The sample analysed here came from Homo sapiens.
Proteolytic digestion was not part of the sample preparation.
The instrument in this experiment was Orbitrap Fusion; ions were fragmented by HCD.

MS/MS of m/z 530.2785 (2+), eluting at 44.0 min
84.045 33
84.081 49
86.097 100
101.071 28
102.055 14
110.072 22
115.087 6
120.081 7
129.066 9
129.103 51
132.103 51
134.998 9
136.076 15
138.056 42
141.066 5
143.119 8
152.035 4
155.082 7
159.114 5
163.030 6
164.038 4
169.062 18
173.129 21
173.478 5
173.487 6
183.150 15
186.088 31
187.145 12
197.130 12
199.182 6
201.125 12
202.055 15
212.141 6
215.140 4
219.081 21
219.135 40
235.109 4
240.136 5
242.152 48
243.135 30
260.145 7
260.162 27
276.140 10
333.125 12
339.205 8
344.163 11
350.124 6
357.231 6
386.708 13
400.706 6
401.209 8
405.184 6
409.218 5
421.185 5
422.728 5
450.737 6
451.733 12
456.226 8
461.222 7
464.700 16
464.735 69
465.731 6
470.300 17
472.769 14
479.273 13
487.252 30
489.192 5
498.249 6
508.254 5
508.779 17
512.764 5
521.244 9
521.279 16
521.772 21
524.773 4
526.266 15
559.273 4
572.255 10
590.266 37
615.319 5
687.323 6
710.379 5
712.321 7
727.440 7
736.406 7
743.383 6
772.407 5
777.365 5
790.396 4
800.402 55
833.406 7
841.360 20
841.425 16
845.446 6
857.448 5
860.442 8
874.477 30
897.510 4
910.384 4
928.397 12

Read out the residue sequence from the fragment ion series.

Neutral precursor mass: 1058.542 Da, from m/z 530.2785 at charge 2+.

y series, reading in from the C-terminus, initial value water plus a proton (19.018):
y1 132.103: +113.085 = L/I
y2 260.162: +128.059 = Q
y4 470.300: +210.138 = a gap that fits L/I + P (order open)
y6 727.440: +257.140 = a gap that fits E + K, or R + T (order open)
y7 874.477: +147.037 = M(+15.99)
Remainder from the last y ion to MH+: 185.07 = a gap that fits A + N, or G + Q (order open)

b series from the N-terminal end, starting value H+ (1.007):
b2 186.088: +185.081 = a gap that fits A + N, or G + Q (order open)
b3 333.125: +147.037 = M(+15.99)
b4 461.222: +128.097 = K
b5 590.266: +129.044 = E
b6 687.323: +97.057 = P
b7 800.402: +113.079 = L/I
MH+ - H2O - last b ion: 241.14 = a gap that fits L/I + Q (order open)

The steps fix <gap 185.081>M[Oxidation]KEPLQL, where a mass stands for residues that they leave open. Mass does not tell L from I, so L stands for either.

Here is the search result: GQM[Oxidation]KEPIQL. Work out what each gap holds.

GQ accounts for the 185.081 gap (calc. 185.080).
Its calculated mass is 1058.543 Da, and the precursor gives 1058.542.

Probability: 99%
Assigned peaks:
84.045 imm E-18
84.081 imm K-17
86.097 imm L/I
101.071 imm Q
102.055 imm E
132.103 y1
169.062 b2-17
186.088 b2
242.152 y2-18
243.135 y2-17
260.162 y2
333.125 b3
339.205 int. PIQ
344.163 b6(2+)
400.706 b7(2+)
405.184 int. M[Oxidation]KE
456.226 b8-17(2+)
461.222 b4
464.735 b8(2+)
470.300 y4
521.279 p-18(2+)
521.772 p-17(2+)
526.266 b5-64
572.255 b5-18
590.266 b5
687.323 b6
727.440 y6
736.406 b7-64
772.407 a7
800.402 b7
857.448 y7-17
874.477 y7